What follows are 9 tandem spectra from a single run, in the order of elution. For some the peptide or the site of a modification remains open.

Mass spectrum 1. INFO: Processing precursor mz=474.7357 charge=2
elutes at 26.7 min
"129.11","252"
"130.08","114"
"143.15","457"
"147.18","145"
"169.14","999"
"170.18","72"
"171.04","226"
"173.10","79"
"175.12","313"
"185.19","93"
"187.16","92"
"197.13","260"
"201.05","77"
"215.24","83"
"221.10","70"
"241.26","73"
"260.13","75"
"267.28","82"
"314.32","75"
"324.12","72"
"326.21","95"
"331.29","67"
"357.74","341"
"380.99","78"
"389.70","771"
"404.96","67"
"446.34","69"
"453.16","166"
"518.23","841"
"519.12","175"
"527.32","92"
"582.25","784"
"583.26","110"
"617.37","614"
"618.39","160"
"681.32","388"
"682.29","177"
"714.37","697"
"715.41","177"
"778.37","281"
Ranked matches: {"VAPVEM[Oxidation]MR": "low", "VAPVEMM[Oxidation]R": "low"}
The peaks do not settle the modification site.
Identified fragments (top candidate): {"143.15": "a2", "171.04": "b2", "175.12": "y1", "389.70": "y6^2", "453.16": "y3", "582.25": "y4", "583.26": "y4+i", "681.32": "y5", "682.29": "y5+i", "778.37": "y6"}

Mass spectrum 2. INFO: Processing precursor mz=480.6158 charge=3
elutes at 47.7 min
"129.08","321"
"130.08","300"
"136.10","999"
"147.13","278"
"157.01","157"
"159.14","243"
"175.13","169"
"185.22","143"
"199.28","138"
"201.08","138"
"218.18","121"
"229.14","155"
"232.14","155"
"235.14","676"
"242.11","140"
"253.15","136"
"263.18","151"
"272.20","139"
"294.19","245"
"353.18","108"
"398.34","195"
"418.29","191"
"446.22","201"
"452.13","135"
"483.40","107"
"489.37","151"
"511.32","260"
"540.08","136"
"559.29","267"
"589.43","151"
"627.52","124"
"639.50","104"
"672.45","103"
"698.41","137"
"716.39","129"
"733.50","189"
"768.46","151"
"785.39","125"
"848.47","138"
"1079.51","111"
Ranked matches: {"IRQLQELLNNAK": "high"}
Modifications: none; Order not fixed by the main ion series: I1-Q3
Identified fragments: {"129.08": "y1-18", "147.13": "y1", "201.08": "y2-17", "218.18": "y2", "242.11": "a2", "253.15": "b2-17", "398.34": "b3", "446.22": "y4", "511.32": "b4", "559.29": "y5", "639.50": "b5", "672.45": "y6", "768.46": "b6"}

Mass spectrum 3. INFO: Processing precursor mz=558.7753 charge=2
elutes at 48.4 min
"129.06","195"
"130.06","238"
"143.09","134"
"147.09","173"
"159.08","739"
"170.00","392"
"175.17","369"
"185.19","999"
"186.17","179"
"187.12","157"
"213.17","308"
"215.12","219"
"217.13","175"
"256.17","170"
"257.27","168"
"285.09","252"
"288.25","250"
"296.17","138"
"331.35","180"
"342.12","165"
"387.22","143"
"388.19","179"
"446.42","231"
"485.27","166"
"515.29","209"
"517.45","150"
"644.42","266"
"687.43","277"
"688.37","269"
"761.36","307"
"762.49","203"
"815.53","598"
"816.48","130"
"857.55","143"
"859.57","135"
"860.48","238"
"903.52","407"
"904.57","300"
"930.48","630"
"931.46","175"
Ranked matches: {"WDGNENLLR": "high"}
Modifications: none; Order not fixed by the main ion series: G3-N4, N6-L7
Identified fragments: {"175.17": "y1", "288.25": "y2", "515.29": "y4", "644.42": "y5", "815.53": "y7", "816.48": "y7+i", "930.48": "y8", "931.46": "y8+i"}

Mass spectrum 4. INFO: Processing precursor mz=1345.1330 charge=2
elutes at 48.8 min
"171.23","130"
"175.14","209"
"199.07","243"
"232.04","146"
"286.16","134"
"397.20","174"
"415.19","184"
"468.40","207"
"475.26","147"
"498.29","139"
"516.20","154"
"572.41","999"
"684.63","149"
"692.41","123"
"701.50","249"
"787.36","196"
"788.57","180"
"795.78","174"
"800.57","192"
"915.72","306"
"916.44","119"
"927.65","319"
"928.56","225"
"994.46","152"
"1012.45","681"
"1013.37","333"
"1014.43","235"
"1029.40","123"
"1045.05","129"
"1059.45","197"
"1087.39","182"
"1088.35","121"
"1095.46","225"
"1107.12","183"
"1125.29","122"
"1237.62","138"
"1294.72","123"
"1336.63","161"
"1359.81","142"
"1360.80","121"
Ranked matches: {"TPSETPSSITVDDTYTGHVEPGTAAR": "high"}
Modifications: none; Order not fixed by the main ion series: P6-S8, I9-D13, T14-Y15, G17-H18, G22-A25
Identified fragments: {"171.23": "a2", "175.14": "y1", "199.07": "b2", "286.16": "b3", "397.20": "b4-18", "415.19": "b4", "475.26": "y5", "498.29": "b5-18", "516.20": "b5", "572.41": "y6", "701.50": "y7", "787.36": "b8", "800.57": "y8", "994.46": "y10", "1059.45": "b20^2", "1087.39": "y21^2", "1095.46": "y11", "1294.72": "y25^2", "1359.81": "y13", "1360.80": "y13+i"}

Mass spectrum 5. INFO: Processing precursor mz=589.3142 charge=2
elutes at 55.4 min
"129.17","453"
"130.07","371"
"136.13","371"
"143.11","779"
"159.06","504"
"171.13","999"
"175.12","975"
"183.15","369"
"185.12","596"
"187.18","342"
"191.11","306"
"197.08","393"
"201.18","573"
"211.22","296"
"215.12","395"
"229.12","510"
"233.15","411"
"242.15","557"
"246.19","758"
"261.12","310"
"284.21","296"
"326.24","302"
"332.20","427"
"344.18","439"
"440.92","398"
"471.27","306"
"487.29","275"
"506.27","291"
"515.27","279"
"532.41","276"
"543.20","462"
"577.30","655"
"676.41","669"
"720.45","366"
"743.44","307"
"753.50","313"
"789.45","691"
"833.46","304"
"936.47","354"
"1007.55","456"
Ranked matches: {"AVAFLVSEDAR": "high"}
Modifications: none; Order not fixed by the main ion series: A1-V2, S7-D9
Identified fragments: {"143.11": "a2", "171.13": "b2", "175.12": "y1", "242.15": "b3", "246.19": "y2", "577.30": "y5", "676.41": "y6", "789.45": "y7", "936.47": "y8", "1007.55": "y9"}

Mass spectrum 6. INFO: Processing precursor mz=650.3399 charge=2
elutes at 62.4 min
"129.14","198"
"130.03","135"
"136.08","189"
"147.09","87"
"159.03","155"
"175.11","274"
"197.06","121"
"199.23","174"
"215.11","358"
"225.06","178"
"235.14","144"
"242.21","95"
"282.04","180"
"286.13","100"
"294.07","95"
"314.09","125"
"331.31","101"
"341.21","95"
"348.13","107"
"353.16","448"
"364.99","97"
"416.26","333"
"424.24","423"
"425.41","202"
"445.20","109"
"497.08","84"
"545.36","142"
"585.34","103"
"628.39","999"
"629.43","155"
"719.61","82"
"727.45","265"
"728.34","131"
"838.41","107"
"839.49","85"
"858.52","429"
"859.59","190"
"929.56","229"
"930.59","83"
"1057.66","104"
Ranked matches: {"ELQAMVPDLQR": "high"}
Modifications: none; Order not fixed by the main ion series: E1-L2, P7-D8, L9-Q10
Identified fragments: {"175.11": "y1", "215.11": "a2", "286.13": "y2-17", "353.16": "b3-18", "416.26": "y3", "424.24": "b4-18", "545.36": "a5", "628.39": "y5", "629.43": "y5+i", "727.45": "y6", "728.34": "y6+i", "858.52": "y7", "859.59": "y7+i", "929.56": "y8", "930.59": "y8+i", "1057.66": "y9"}

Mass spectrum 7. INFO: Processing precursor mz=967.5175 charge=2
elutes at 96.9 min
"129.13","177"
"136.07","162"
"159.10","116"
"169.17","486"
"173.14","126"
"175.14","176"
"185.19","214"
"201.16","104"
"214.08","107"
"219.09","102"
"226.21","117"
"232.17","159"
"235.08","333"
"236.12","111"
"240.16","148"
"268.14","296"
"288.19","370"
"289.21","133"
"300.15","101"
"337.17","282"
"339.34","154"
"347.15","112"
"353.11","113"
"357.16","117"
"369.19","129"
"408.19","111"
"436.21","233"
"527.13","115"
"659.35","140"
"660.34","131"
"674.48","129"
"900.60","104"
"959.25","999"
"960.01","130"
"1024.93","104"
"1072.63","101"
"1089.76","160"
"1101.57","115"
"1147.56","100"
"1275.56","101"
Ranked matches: {"HPAVLANMAAALDIISNGR": "low"}
Identified fragments: {"175.14": "y1", "214.08": "y2-18", "232.17": "y2", "235.08": "b2", "288.19": "b3-18", "659.35": "y6", "1275.56": "b13"}

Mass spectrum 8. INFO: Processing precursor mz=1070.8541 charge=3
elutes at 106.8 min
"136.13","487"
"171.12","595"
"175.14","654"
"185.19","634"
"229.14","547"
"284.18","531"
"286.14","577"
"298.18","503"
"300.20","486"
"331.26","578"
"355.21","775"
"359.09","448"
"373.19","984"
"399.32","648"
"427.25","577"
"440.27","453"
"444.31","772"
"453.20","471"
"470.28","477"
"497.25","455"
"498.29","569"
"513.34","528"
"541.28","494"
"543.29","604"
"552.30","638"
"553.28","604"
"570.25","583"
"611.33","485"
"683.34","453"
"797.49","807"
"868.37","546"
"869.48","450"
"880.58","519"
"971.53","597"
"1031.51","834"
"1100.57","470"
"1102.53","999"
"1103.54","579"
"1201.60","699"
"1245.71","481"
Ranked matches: {"LGSDVALALDVAATEFYTEGSGYAFEKETR": "low"}
Identified fragments: {"136.13": "Imm-Y", "171.12": "b2", "175.14": "y1", "373.19": "b4", "543.29": "b6", "880.58": "y7", "1100.57": "y9", "1201.60": "b24^2"}

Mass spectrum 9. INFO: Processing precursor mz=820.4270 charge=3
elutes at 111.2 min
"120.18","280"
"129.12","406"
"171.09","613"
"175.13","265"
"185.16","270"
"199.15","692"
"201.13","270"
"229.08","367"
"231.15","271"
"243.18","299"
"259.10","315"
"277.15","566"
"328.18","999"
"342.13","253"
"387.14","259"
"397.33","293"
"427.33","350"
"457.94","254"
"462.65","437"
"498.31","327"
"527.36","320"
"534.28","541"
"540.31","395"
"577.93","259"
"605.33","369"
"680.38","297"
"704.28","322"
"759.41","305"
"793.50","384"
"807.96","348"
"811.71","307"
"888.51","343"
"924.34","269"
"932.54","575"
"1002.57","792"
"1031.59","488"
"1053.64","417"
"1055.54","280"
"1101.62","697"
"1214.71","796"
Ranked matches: {"NPVATGASLLEFEVVLDVAGSGDKA": "fairly high"}
Modifications: none; Order not fixed by the main ion series: N1-G6, A7-E11, F12-V14, L16-V18, G20-A25
Identified fragments: {"120.18": "Imm-F", "201.13": "y2-17", "534.28": "y6", "540.31": "b6", "605.33": "y7", "680.38": "b8-18", "704.28": "y8 or y14^2", "793.50": "b9-18", "932.54": "y10", "1031.59": "y11", "1053.64": "b11", "1055.54": "b22-18^2 or b22-17^2"}

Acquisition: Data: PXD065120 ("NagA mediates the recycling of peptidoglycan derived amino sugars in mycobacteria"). Sample from Mycolicibacterium smegmatis. Experimental condition: material: whole cells; medium: Middlebrook 7H9; time: mid-exponential phase (OD600 0.8); genotype: wild type. The peptides result from digestion with trypsin. Note that the instrument was Orbitrap Fusion. Low-resolution MS/MS; allow 0.5 m/z on fragment masses.